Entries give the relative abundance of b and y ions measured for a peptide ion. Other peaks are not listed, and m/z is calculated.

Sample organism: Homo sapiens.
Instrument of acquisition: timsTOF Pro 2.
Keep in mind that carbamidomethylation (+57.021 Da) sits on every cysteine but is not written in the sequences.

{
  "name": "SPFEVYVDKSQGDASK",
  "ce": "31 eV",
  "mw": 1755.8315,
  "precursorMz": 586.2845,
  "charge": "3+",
  "mz": [234.1448, 305.1819, 332.1605, 420.2089, 461.2031, 468.2251, 477.2303, 517.7593, 533.2662, 560.2715, 599.2910, 605.2889, 640.8115, 648.8251, 692.3210, 713.3464, 786.8807, 820.4159, 935.4429, 937.4302, 1034.5112, 1197.5746],
  "ab": [66, 54, 68, 43, 45, 42, 97, 77, 100, 78, 51, 32, 35, 62, 88, 48, 60, 18, 35, 31, 18, 34],
  "annotation": ["y2", "y3", "b3", "y4", "b4", "y9^2+", "y5", "y10^2+", "b9^2+", "b5", "y11^2+", "y6", "b11^2+", "y12^2+", "y7", "y13^2+", "y14^2+", "y8", "y9", "b8", "y10", "y11"]
}

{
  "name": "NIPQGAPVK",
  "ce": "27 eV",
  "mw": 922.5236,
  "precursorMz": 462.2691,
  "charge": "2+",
  "mz": [246.1812, 325.1870, 343.2340, 414.2711, 471.2926, 599.3511, 696.4039],
  "ab": [22, 22, 52, 35, 50, 51, 100],
  "annotation": ["y2", "b3", "y3", "y4", "y5", "y6", "y7"]
}

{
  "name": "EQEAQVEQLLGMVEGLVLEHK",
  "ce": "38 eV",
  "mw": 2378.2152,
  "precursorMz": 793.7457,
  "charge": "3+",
  "mz": [258.1085, 284.1717, 387.1510, 398.2398, 413.2143, 458.1881, 462.7611, 526.2984, 586.2467, 606.3263, 625.3668, 662.8683, 685.3151, 719.4103, 738.4509, 795.4723, 897.4951, 924.5149, 942.4163, 1023.5833, 1055.5004, 1061.5643, 1154.6238, 1211.6453, 1324.7294, 1356.6464, 1437.8134],
  "ab": [59, 24, 36, 78, 63, 44, 100, 94, 48, 93, 98, 12, 27, 27, 22, 71, 11, 44, 31, 69, 32, 82, 56, 58, 94, 42, 11],
  "annotation": ["b2", "y2", "b3", "y7^2+", "y3", "b4", "y8^2+", "y4", "b5", "y11^2+", "y5", "y12^2+", "b6", "y13^2+", "y6", "y7", "y16^2+", "y8", "b8", "y9", "b9", "y19^2+", "y10", "y11", "y12", "b12", "y13"]
}

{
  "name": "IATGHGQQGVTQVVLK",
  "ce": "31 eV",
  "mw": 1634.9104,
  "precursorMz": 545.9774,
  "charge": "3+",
  "mz": [359.2653, 458.3337, 647.3673, 687.4399, 726.4019, 793.3951, 843.5298, 850.4166, 1156.6685],
  "ab": [97, 19, 21, 100, 45, 40, 43, 71, 29],
  "annotation": ["y3", "y4", "y12^2+", "y6", "y14^2+", "b8", "y8", "b9", "y11"]
}

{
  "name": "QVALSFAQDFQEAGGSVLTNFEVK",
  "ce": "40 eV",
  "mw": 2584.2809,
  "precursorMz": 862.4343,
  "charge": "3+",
  "mz": [246.1812, 299.1714, 412.2554, 522.2922, 611.3273, 636.3351, 646.3559, 675.8486, 717.3930, 737.3828, 813.4121, 850.4669, 949.5353, 960.4785, 1036.5674, 1093.5887, 1107.5470, 1150.6102, 1179.5842, 1221.6473, 1350.6899, 1364.6481],
  "ab": [28, 59, 85, 29, 71, 91, 100, 92, 41, 71, 36, 44, 76, 97, 31, 31, 15, 27, 52, 60, 48, 31],
  "annotation": ["y2", "b3", "b4", "y4", "y12^2+", "y5", "b6", "y13^2+", "b7", "y6", "y15^2+", "y7", "y8", "b9", "y9", "y10", "b10", "y11", "y22^2+", "y12", "y13", "b12"]
}

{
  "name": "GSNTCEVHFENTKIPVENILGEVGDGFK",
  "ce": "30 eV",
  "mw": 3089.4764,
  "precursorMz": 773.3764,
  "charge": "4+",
  "mz": [351.2027, 360.1514, 461.2375, 466.2296, 520.1820, 523.2511, 622.3195, 751.3621, 808.3835, 809.3699, 907.4305, 921.4677, 965.5176, 1028.9733, 1032.4204, 1034.5516, 1085.5153, 1142.0574],
  "ab": [100, 98, 30, 60, 51, 77, 30, 13, 88, 55, 60, 37, 13, 28, 52, 27, 38, 13],
  "annotation": ["y3", "b4", "y9^2+", "y4", "b5", "y5", "y6", "y7", "y8", "b14^2+", "b16^2+", "y9", "y18^2+", "b18^2+", "b9", "y10", "b19^2+", "b20^2+"]
}

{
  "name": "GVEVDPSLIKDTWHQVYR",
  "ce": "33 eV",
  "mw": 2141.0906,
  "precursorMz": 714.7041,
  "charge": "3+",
  "mz": [286.1397, 338.1823, 351.6877, 385.2082, 437.2507, 444.7274, 495.2512, 500.2351, 565.3093, 616.8122, 673.3542, 702.3682, 729.8962, 773.4122, 821.9387, 879.4521, 888.4475, 928.9863, 984.4967, 989.4952, 993.5076, 1104.5221, 1153.6100, 1232.6171, 1345.7012],
  "ab": [24, 44, 20, 100, 18, 9, 80, 35, 20, 46, 21, 25, 9, 57, 74, 61, 35, 56, 26, 27, 32, 66, 53, 9, 17],
  "annotation": ["b3", "y2", "y5^2+", "b4", "y3", "y6^2+", "y7^2+", "b5", "y4", "y9^2+", "y10^2+", "y5", "y11^2+", "y12^2+", "y13^2+", "y14^2+", "y6", "y15^2+", "b17^2+", "y7", "y16^2+", "y8", "b11", "y9", "y10"]
}

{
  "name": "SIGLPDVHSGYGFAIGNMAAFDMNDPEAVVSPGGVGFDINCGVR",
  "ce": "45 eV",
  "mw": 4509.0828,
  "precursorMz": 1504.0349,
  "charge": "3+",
  "mz": [371.2289, 491.2395, 583.3086, 674.3273, 965.4780, 1291.0780, 1312.0994, 1347.6179, 1347.6473, 1434.6794, 1439.6442, 1498.6704, 1514.7638, 1538.7126, 1582.2286],
  "ab": [100, 19, 19, 42, 19, 58, 23, 25, 18, 23, 21, 67, 84, 63, 70],
  "annotation": ["b4", "y4", "b6", "y13^2+", "y19^2+", "b25^2+", "y25^2+", "y26^2+", "y13", "y14", "b28^2+", "y29^2+", "b15", "b30^2+", "b31^2+"]
}

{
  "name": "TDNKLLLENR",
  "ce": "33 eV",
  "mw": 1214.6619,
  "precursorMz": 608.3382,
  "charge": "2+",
  "mz": [217.0819, 289.1619, 331.1248, 459.2198, 531.2885, 572.3038, 644.3726, 757.4567, 999.5945],
  "ab": [100, 41, 76, 69, 14, 14, 60, 49, 26],
  "annotation": ["b2", "y2", "b3", "b4", "y4", "b5", "y5", "y6", "y8"]
}

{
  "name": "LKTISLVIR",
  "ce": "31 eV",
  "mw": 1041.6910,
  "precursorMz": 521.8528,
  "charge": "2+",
  "mz": [242.1863, 288.2030, 343.2340, 387.2714, 587.3875, 656.4341, 700.4716, 801.5193, 929.6143],
  "ab": [53, 17, 27, 7, 32, 23, 100, 96, 8],
  "annotation": ["b2", "y2", "b3", "y3", "y5", "b6", "y6", "y7", "y8"]
}